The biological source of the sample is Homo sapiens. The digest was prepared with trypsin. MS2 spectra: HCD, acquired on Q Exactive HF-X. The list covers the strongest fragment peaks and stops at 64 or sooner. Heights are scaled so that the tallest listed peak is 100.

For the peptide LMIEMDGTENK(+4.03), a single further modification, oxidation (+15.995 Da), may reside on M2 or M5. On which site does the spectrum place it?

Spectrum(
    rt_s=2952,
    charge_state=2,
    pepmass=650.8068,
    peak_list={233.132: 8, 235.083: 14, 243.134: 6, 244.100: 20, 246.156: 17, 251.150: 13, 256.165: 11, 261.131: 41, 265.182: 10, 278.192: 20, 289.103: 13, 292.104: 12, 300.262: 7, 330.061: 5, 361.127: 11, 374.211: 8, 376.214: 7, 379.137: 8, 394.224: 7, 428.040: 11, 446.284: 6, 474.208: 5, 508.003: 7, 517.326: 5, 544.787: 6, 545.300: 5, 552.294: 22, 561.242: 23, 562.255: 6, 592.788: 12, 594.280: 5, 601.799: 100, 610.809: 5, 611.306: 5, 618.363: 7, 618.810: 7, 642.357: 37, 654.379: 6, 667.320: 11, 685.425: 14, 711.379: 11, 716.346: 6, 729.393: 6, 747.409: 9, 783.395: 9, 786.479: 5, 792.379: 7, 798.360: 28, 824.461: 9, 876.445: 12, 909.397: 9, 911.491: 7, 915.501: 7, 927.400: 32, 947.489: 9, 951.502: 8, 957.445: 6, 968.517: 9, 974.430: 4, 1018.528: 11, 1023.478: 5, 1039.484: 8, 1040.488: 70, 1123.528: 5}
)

The modification must be on M2, not on M5, to fit y7 at 798.360, y8 at 927.400 and y9 at 1040.488. The modification resides on M2; written in full, LM(+15.99)IEMDGTENK(+4.03).

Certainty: confident
Interpreted peaks:
233.132  a2
265.182  y2
374.211  b3
376.214  y3-H2O
394.224  y3
552.294  y5
618.810  prec-CH4SO^2
667.320  y6
798.360  y7
909.397  y8-H2O
927.400  y8
1040.488  y9
1123.528  y10-CH4SO